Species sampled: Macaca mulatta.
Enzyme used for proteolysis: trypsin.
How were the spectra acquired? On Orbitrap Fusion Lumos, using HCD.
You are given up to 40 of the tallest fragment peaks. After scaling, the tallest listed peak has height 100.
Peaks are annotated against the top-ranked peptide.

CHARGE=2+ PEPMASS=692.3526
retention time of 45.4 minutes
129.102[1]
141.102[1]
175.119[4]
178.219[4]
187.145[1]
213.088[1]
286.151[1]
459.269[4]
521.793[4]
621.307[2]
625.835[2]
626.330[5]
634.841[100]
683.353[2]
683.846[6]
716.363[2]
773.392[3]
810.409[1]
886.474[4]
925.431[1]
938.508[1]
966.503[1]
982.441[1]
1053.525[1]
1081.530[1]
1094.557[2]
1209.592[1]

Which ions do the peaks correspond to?
175.12  y1 +R
459.27  y4 +GVQ
716.36  y6 +QE
773.39  y7 +G
886.47  y8 +L
521.79  y9++ +R
634.84  y11++ +PE
213.09  b2 +DP
925.43  b8
1081.53  b10 +GV
1209.59  b11 +Q
286.15  y2-NH3
625.84  y11-H2O++
626.33  y11-NH3++
683.35  parent-H2O++
683.85  parent-NH3++

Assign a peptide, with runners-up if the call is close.
1) DPERLGQEGVQR (confident)

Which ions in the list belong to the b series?
b2, b8, b10 and b11.